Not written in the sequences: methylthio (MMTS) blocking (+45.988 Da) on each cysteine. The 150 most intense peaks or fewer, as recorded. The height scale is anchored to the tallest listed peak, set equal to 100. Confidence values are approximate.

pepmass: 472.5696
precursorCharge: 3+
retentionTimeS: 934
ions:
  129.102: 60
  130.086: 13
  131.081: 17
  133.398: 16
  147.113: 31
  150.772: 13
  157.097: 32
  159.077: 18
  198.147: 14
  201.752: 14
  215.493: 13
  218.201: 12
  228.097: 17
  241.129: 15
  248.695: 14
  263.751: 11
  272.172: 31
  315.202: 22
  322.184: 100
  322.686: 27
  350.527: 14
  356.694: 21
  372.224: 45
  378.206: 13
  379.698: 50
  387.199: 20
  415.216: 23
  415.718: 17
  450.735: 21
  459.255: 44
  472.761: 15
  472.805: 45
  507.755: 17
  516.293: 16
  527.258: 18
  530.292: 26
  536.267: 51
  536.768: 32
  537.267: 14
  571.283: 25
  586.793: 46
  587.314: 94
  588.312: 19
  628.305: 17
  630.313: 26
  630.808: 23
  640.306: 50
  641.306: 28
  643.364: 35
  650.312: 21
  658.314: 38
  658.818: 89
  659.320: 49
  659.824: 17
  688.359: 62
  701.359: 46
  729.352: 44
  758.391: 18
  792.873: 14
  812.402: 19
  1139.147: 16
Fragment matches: [(129.102, "a2"), (131.081, "internal TG-28"), (157.097, "b2"), (159.077, "internal TG"), (272.172, "y2"), (322.184, "y5^2"), (322.686, "y5^2+i"), (379.698, "y6^2"), (415.216, "y7^2"), (415.718, "y7^2+i"), (450.735, "y8^2"), (507.755, "y9^2"), (527.258, "y10-18^2"), (536.267, "y10^2"), (536.768, "y10^2+i"), (537.267, "y10^2+2i"), (586.793, "y11^2"), (630.313, "y12^2"), (640.306, "b8-18"), (641.306, "b8-18+i"), (643.364, "y5"), (658.314, "b8"), (658.818, "y13^2"), (659.320, "y13^2+i"), (659.824, "y13^2+2i"), (758.391, "y6"), (812.402, "y7-17")]
Call: VGSTGNAAN[+0.9840]NTRPR - confident
Chemical formula: C55H94N22O22 | Calculated monoisotopic mass: 1414.6913 Da | Precursor error: -3.1 ppm | Matched intensity: 53% | Cleavages seen: 10 of 13 | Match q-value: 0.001 | Stretches of unproven order: N10-R12, P13-R14

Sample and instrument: The sample under study is from Marchantia polymorpha. Proteins were subjected to digestion with trypsin. How were the spectra acquired? On Orbitrap Exploris 480, using HCD.